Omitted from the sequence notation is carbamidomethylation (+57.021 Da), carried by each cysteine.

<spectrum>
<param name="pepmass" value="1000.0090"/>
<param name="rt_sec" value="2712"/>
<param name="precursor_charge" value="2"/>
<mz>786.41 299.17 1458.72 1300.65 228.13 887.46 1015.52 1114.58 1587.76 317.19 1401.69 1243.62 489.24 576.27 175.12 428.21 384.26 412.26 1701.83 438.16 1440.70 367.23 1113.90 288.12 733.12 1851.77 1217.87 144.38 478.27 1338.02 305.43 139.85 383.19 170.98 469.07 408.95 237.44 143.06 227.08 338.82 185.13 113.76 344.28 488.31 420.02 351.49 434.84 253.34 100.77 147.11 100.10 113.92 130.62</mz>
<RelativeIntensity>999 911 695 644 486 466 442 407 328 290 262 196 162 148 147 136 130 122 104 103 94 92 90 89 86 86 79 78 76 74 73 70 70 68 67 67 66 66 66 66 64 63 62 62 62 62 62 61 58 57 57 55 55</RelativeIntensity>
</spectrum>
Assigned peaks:
  175.12 y(1)
  317.19 y(3)
  489.24 y(5)
  576.27 y(6)
  786.41 y(8)
  887.46 y(9)
  1015.52 y(10)
  1114.58 y(11)
  1243.62 y(12)
  1300.65 y(13)
  1401.69 y(14)
  1458.72 y(15)
  1587.76 y(16)
  228.13 b(2)
  299.17 b(3)
  412.26 b(4)
  1440.70 y(15)-H2O
  384.26 a(4)
  185.13 int. AL
  288.12 int. EGT
  428.21 int. NALE
Best match: LNALEGTGEVQTPLSGDAAR
How sure: almost certain
Alternatives: nothing close
Modified residues: none
Elemental formula: C83H139N25O32
Calculated mass: 1998.0018 Da
Backbone bonds with an ion: 15 of 19
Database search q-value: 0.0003
Taxon: Mycobacterium tuberculosis
Neutral mass: 1998.003 Da

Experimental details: The study covers Homo sapiens and Mycobacterium tuberculosis H37Rv. Experimental condition: material: exhaled breath condensate; extract: total protein, trypsin digest. Digest: trypsin. Instrument = Q Exactive HF-X.